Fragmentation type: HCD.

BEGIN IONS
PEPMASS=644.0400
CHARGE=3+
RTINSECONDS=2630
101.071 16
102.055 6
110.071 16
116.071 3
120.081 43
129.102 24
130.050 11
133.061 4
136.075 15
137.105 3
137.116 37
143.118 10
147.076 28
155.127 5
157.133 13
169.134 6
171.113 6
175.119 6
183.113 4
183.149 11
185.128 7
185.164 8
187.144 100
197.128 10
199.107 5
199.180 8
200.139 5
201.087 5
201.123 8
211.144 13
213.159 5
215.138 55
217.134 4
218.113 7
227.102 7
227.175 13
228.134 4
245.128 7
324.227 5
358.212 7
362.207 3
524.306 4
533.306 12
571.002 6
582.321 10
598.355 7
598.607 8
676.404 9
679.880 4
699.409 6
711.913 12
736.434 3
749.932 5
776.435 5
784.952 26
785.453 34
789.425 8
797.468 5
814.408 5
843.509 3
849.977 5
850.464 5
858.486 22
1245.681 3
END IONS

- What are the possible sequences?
  TLFPLIEAKKKDQVTAQ (0.99)

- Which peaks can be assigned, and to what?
  101.071 (imm. Q); 102.055 (imm. E); 120.081 (imm. F); 130.050 (y1-NH3); 147.076 (y1); 183.113 (internal VT-H2O); 183.149 (internal PL-CO); 187.144 (a2); 197.128 (b2-H2O); 199.180 (internal LI-CO); 200.139 (internal AK); 201.087 (y2-NH3); 201.123 (internal VT); 211.144 (internal PL); 215.138 (b2); 217.134 (internal FP-CO); 218.113 (y2); 227.175 (internal LI); 228.134 (internal QV); 245.128 (internal FP); 324.227 (internal PLI); 358.212 (internal LFP); 362.207 (b3); 524.306 (internal PLIEA); 679.880 (y12 2+); 776.435 (y14-NH3 2+); 784.952 (y14 2+); 785.453 (y14 2+ M+1); 797.468 (b14-H2O 2+); 849.977 (y15-NH3 2+); 858.486 (y15 2+); 1245.681 (y11)

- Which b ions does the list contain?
  b2 and b3.